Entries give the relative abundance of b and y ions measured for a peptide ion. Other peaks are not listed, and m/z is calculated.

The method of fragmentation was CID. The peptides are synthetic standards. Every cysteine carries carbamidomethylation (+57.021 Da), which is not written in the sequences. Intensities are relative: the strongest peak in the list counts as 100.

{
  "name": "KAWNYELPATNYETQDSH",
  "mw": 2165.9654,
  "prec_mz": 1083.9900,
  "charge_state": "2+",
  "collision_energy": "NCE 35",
  "masses": [358.136, 386.219, 486.194, 500.262, 537.274, 583.241, 587.242, 663.325, 688.310, 716.285, 726.351, 792.367, 834.363, 841.396, 879.348, 891.384, 905.426, 905.452, 984.424, 993.391, 1002.504, 1006.455, 1019.943, 1073.542, 1094.438, 1165.476, 1174.589, 1262.528, 1288.632, 1375.612, 1451.695, 1504.655, 1580.738, 1667.718, 1681.786, 1781.761, 1809.844, 1924.871, 1967.841],
  "heights": [1, 1, 1, 1, 1, 1, 8, 3, 1, 4, 1, 12, 1, 1, 6, 1, 62, 62, 3, 9, 3, 2, 2, 4, 5, 4, 5, 100, 4, 20, 3, 7, 6, 4, 2, 3, 2, 6, 1],
  "ion": ["y3+", "b3+", "y4+", "b4+", "b9++", "y10++", "y5+", "b5+", "y12++", "y6+", "b12++", "b6+", "y14++", "b14++", "y7+", "y15++", "b15++", "b7+", "y16++", "y8+", "b8+", "b17++", "y17++", "b9+", "y9+", "y10+", "b10+", "y11+", "b11+", "y12+", "b12+", "y13+", "b13+", "y14+", "b14+", "y15+", "b15+", "b16+", "y16+"]
}

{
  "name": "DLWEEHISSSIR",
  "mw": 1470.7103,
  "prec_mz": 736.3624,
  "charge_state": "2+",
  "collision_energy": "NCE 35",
  "masses": [229.118, 288.203, 375.235, 415.198, 462.217, 462.267, 464.746, 505.733, 529.267, 544.240, 549.249, 549.299, 622.307, 649.307, 662.383, 673.283, 678.849, 799.442, 810.342, 923.426, 928.485, 1010.458, 1057.527, 1097.490, 1184.522, 1243.607, 1297.606, 1356.691],
  "heights": [2, 3, 7, 9, 20, 20, 5, 1, 9, 11, 100, 100, 48, 1, 60, 11, 69, 82, 34, 38, 63, 11, 45, 2, 1, 8, 2, 1],
  "ion": ["b2+", "y2+", "y3+", "b3+", "b7++", "y4+", "y8++", "b8++", "y9++", "b4+", "b9++", "y5+", "y10++", "b11++", "y6+", "b5+", "y11++", "y7+", "b6+", "b7+", "y8+", "b8+", "y9+", "b9+", "b10+", "y10+", "b11+", "y11+"]
}

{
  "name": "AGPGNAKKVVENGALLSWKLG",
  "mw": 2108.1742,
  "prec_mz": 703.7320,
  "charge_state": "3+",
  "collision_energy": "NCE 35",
  "masses": [226.119, 252.152, 283.140, 317.218, 352.211, 397.183, 412.243, 444.271, 461.777, 468.220, 503.298, 526.298, 583.320, 590.330, 594.325, 596.315, 647.349, 693.393, 724.410, 757.440, 760.433, 803.949, 816.498, 823.478, 887.535, 896.989, 922.547, 942.539, 944.556, 961.036, 991.065, 1017.578, 1019.576, 1051.589, 1058.599, 1165.632, 1187.642, 1222.654, 1286.710, 1293.691, 1406.775, 1606.891],
  "heights": [3, 1, 3, 10, 2, 4, 5, 2, 7, 5, 12, 12, 39, 29, 5, 21, 54, 5, 6, 6, 40, 21, 16, 19, 28, 100, 11, 11, 10, 93, 7, 1, 2, 8, 5, 5, 4, 1, 1, 2, 1, 1],
  "ion": ["b3+", "y4++", "b4+", "y3+", "y6++", "b5+", "b9++", "y8++", "b10++", "b6+", "y4+", "b11++", "b12++", "y5+", "y11++", "b7+", "b14++", "y13++", "b8+", "y14++", "b16++", "b17++", "y7+", "b9+", "y8+", "b18++", "b10+", "y18++", "y9+", "b19++", "y19++", "b20++", "y20++", "b11+", "y10+", "b12+", "y11+", "b13+", "y12+", "b14+", "b15+", "b17+"]
}

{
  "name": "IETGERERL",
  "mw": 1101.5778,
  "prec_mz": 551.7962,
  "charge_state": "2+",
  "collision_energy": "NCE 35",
  "masses": [243.134, 287.177, 288.203, 344.182, 351.698, 380.209, 401.203, 408.198, 417.246, 430.733, 486.249, 495.254, 530.246, 573.347, 686.347, 702.389, 759.411, 815.389, 860.458, 989.501],
  "heights": [2, 3, 4, 1, 1, 1, 1, 1, 2, 31, 10, 100, 3, 2, 1, 1, 1, 4, 1, 1],
  "ion": ["b2+", "y4++", "y2+", "b3+", "y5++", "y6++", "b4+", "b7++", "y3+", "y7++", "b8++", "y8++", "b5+", "y4+", "b6+", "y5+", "y6+", "b7+", "y7+", "y8+"]
}

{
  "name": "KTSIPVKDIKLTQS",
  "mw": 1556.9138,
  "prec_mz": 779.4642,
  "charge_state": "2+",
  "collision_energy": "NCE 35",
  "masses": [230.150, 234.108, 317.182, 335.156, 430.266, 435.258, 448.240, 516.308, 527.319, 555.848, 564.835, 576.335, 612.390, 621.377, 626.387, 662.914, 664.893, 689.419, 715.417, 726.943, 754.482, 804.446, 869.509, 932.541, 982.593, 1031.609, 1110.688, 1128.662, 1223.772, 1241.746, 1324.820, 1328.778, 1429.826],
  "heights": [4, 3, 4, 6, 23, 1, 4, 1, 1, 2, 13, 13, 11, 2, 7, 22, 10, 35, 40, 100, 12, 12, 25, 6, 12, 4, 25, 96, 18, 2, 11, 3, 1],
  "ion": ["b2+", "y2+", "b3+", "y3+", "b4+", "b8++", "y4+", "y9++", "b5+", "b10++", "y10++", "y5+", "b11++", "y11++", "b6+", "b12++", "y12++", "y6+", "y13++", "b13++", "b7+", "y7+", "b8+", "y8+", "b9+", "y9+", "b10+", "y10+", "b11+", "y11+", "b12+", "y12+", "y13+"]
}

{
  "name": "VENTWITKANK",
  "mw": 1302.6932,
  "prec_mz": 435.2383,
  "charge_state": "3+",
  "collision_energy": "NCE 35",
  "masses": [147.113, 166.600, 229.118, 230.648, 261.156, 281.171, 332.193, 337.713, 343.161, 444.209, 460.288, 481.277, 486.761, 522.280, 538.298, 561.336, 602.820, 630.288, 674.420, 743.372, 844.420, 860.499, 961.547, 1043.552],
  "heights": [1, 1, 11, 2, 1, 1, 1, 1, 2, 1, 14, 3, 1, 1, 100, 2, 44, 1, 1, 1, 1, 1, 1, 1],
  "ion": ["y1+", "y3++", "b2+", "y4++", "y2+", "y5++", "y3+", "y6++", "b3+", "b4+", "y4+", "y8++", "b8++", "b9++", "y9++", "y5+", "y10++", "b5+", "y6+", "b6+", "b7+", "y7+", "y8+", "b9+"]
}

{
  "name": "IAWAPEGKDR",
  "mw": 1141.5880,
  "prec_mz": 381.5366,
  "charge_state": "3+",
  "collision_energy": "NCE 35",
  "masses": [159.092, 175.119, 185.128, 238.135, 290.146, 302.656, 351.182, 371.208, 386.701, 418.241, 427.232, 442.245, 475.262, 479.741, 484.745, 515.259, 604.305, 668.340, 701.358, 725.362, 772.395],
  "heights": [1, 1, 12, 3, 1, 1, 4, 2, 1, 1, 1, 1, 1, 100, 1, 18, 1, 1, 1, 1, 1],
  "ion": ["imm. W", "y1+", "b2+", "y4++", "y2+", "y5++", "y6++", "b3+", "y7++", "y3+", "b8++", "b4+", "y4+", "y8++", "b9++", "y9++", "y5+", "b6+", "y6+", "b7+", "y7+"]
}

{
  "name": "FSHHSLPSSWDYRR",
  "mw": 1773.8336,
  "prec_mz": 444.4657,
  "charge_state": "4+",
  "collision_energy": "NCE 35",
  "masses": [165.433, 175.119, 186.587, 199.424, 203.775, 235.108, 237.119, 247.645, 255.116, 265.801, 269.470, 298.480, 298.632, 305.159, 331.220, 355.174, 356.174, 372.167, 389.517, 393.868, 398.198, 403.701, 447.217, 468.565, 482.214, 485.230, 490.733, 494.283, 509.226, 514.252, 533.757, 534.248, 543.262, 583.773, 590.299, 596.258, 609.310, 633.815, 641.286, 702.344, 709.342, 795.390, 806.394, 893.426, 980.458],
  "heights": [1, 4, 1, 1, 1, 3, 2, 84, 1, 1, 1, 1, 1, 1, 1, 52, 63, 1, 1, 1, 1, 2, 1, 5, 1, 8, 1, 1, 4, 27, 77, 100, 19, 1, 3, 2, 1, 6, 34, 3, 11, 1, 1, 1, 1],
  "ion": ["y3+++", "y1+", "b3++", "b5+++", "y4+++", "b2+", "b6+++", "y3++", "b4++", "y5+++", "b7+++", "b8+++", "b5++", "y4++", "y2+", "b6++", "y8+++", "b3+", "b10+++", "y9+++", "y5++", "b7++", "b8++", "y11+++", "b12+++", "y7++", "b9++", "y3+", "b4+", "y12+++", "y8++", "b13+++", "y13+++", "b10++", "y9++", "b5+", "y4+", "y10++", "b11++", "y11++", "b6+", "y5+", "b7+", "b8+", "b9+"]
}

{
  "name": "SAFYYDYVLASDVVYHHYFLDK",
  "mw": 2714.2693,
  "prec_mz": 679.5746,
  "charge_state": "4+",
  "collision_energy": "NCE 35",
  "masses": [262.140, 274.810, 306.145, 320.496, 343.181, 374.850, 375.224, 469.208, 479.238, 480.240, 508.249, 522.292, 561.772, 569.623, 602.646, 611.306, 632.271, 657.000, 660.840, 685.356, 718.354, 732.002, 747.298, 749.697, 761.870, 797.388, 804.051, 818.720, 822.414, 857.062, 903.465, 910.362, 959.473, 984.996, 1009.430, 1042.510, 1097.500, 1122.514, 1122.537, 1124.042, 1193.551, 1205.573, 1227.576, 1320.674, 1395.610],
  "heights": [2, 1, 7, 1, 1, 1, 1, 5, 2, 3, 2, 2, 4, 13, 6, 8, 4, 10, 7, 1, 6, 1, 4, 59, 26, 36, 100, 5, 3, 3, 18, 9, 1, 12, 6, 16, 1, 1, 1, 29, 1, 3, 1, 1, 1],
  "ion": ["y2+", "y6+++", "b3+", "y7+++", "y5++", "y8+++", "y3+", "b4+", "y11+++", "y7++", "y12+++", "y4+", "y8++", "y14+++", "y15+++", "y9++", "b5+", "y16+++", "y10++", "y5+", "y11++", "b18+++", "b6+", "y18+++", "y12++", "y13++", "y19+++", "b20+++", "y6+", "b21+++", "y15++", "b7+", "y7+", "y16++", "b8+", "y17++", "b18++", "b9+", "y8+", "y18++", "b10+", "y19++", "b20++", "y10+", "b12+"]
}